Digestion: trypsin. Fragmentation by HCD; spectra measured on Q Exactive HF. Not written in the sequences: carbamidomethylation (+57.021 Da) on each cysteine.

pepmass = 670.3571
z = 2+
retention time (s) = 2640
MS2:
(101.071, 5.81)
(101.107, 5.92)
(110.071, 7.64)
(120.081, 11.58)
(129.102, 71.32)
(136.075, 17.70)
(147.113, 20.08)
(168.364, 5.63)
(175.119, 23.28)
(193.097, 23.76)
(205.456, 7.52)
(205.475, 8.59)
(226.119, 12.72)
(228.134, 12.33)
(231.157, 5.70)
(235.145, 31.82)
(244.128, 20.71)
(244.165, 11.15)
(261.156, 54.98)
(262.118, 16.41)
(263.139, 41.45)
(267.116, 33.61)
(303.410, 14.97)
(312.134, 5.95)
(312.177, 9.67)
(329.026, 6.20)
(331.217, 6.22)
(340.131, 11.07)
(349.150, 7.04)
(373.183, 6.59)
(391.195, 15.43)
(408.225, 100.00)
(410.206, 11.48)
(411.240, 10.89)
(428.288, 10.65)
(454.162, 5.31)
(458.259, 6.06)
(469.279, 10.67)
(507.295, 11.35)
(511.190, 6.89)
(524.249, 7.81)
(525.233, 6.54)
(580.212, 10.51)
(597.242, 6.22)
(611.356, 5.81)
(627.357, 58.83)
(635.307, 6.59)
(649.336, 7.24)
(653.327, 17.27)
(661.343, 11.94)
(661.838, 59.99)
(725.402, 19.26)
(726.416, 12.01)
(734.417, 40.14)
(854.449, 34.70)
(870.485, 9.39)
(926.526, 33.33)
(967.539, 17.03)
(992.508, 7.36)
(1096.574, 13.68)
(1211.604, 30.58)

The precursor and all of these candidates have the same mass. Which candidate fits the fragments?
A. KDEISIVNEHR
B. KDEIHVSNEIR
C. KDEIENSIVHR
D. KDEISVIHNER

It is C, KDEIENSIVHR.

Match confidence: very strong
Peak labels: 661.838 p-NH3++ | 854.449 y7 | 1211.604 y10 | 175.119 y1 | 244.128 b2 | 725.402 y6 | 967.539 y8 | 1096.574 y9 | 226.119 b2-H2O | 661.343 p-H2O++ | 507.295 y4-NH3 | 411.240 y3 | 312.177 y2 | 110.071 immonium H | 101.107 a1 | 611.356 y5